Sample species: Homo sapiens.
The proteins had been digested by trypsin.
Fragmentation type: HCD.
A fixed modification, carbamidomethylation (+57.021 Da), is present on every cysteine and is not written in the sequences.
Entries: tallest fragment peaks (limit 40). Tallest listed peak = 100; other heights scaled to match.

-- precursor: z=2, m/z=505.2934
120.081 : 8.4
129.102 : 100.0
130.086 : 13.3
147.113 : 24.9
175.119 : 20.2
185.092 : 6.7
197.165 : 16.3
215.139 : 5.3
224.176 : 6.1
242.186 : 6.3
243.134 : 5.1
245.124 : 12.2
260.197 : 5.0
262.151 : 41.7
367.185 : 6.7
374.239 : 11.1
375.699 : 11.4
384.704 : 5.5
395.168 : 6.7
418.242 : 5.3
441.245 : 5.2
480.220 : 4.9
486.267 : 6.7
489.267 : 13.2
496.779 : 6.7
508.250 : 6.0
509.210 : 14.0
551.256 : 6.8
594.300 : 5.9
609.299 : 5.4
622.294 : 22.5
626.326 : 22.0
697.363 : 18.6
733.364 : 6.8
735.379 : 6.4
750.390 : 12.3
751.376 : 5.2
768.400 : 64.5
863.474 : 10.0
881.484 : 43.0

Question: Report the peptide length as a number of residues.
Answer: The peptide is 9 residues long.

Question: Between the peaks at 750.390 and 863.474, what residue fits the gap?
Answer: Taking the difference yields 113.084, in agreement with leucine or isoleucine (L/I), residue mass 113.084.

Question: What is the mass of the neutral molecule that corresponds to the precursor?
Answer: A neutral mass of 1008.572 Da follows from (m/z − 1.00728) × 2.

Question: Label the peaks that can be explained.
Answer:
- 147.113: y_1
- 260.197: y_2
- 374.239: y_3
- 489.267: y_4
- 626.326: y_5
- 697.363: y_6
- 768.400: y_7
- 384.704: y_7++
- 881.484: y_8
- 441.245: y_8++
- 242.186: b_2
- 750.390: b_7
- 375.699: b_7++
- 863.474: b_8
- 129.102: y_1-H2O
- 130.086: y_1-NH3
- 609.299: y_5-NH3
- 751.376: y_7-NH3
- 224.176: b_2-H2O
- 733.364: b_7-NH3
- 367.185: b_7-NH3++
- 496.779: precursor-NH3++
- 395.168: int AAHD
- 480.220: int HDNL

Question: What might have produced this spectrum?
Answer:
1) KLAAHDNLK (prob. 99%)

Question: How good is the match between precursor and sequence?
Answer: Error +0.6 ppm vs. calculated m/z 505.2931.

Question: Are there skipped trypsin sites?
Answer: The peptide has 1, after K1.